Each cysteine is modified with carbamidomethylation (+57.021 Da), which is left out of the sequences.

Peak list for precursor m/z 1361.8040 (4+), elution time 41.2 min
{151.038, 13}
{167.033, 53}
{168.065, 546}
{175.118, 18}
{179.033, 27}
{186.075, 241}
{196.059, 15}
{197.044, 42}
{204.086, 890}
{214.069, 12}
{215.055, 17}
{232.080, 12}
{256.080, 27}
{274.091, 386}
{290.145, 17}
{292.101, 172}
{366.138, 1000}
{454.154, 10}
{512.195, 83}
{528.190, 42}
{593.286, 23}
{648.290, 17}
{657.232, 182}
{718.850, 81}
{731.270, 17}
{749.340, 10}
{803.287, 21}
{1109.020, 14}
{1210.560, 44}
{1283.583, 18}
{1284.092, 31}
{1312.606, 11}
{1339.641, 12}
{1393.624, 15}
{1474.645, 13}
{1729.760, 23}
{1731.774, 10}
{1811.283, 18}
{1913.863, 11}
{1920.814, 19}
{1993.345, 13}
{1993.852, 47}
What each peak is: nothing assigned
Proposed peptides: unassigned
Observed mass: 5443.187 Da

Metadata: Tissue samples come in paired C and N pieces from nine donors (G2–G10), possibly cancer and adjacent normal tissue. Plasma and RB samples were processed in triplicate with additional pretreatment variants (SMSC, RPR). Protein digestion was performed with trypsin. Fragmentation | HCD.